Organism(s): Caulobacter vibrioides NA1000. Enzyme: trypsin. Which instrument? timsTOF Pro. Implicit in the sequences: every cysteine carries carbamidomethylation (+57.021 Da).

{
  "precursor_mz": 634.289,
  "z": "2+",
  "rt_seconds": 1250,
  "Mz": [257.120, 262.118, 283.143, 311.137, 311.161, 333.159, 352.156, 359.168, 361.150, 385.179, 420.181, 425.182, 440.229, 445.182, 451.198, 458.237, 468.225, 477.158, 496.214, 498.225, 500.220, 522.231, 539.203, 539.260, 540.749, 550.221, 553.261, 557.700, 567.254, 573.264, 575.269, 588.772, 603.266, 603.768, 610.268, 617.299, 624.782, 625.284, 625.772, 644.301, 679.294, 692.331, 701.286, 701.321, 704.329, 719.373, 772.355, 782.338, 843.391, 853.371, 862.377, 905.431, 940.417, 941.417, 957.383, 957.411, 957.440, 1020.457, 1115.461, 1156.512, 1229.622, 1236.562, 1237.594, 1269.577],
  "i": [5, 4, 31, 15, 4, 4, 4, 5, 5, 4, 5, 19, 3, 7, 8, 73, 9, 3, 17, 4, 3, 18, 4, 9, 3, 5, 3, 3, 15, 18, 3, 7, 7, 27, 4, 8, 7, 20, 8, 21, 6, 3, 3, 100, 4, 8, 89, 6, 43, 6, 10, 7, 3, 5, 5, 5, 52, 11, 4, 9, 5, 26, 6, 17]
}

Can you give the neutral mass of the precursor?
Applying (m/z − 1.00728) × 2 yields 1266.563 Da.

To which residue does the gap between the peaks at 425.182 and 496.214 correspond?
The distance between the peaks is 71.032, which fits the residue mass of alanine (A), 71.037.

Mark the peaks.
| m/z | ion |
|---|---|
| 262.118 | internal FN |
| 283.143 | a2 |
| 311.137 | b2 |
| 333.159 | internal FNA |
| 425.182 | b3 |
| 440.229 | y4-H2O |
| 458.237 | y4 |
| 468.225 | a4 |
| 496.214 | b4 |
| 539.260 | a5 |
| 550.221 | b5-NH3 |
| 567.254 | b5 |
| 573.264 | y5 |
| 625.284 | prec-H2O++ |
| 625.772 | prec-NH3++ |
| 644.301 | y6 |
| 701.321 | y7 |
| 772.355 | y8 |
| 843.391 | y9 |
| 940.417 | y10-NH3 |
| 957.440 | y10 |

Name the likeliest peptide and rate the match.
1. YFNAAGADPEGR - 0.99

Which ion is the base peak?
It is y7 at m/z 701.321: the last 7 residues (GADPEGR), charge 1+.

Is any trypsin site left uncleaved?
No.

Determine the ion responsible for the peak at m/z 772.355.
What appears at m/z 772.355 is y8, namely the last 8 residues (AGADPEGR), charge 1+.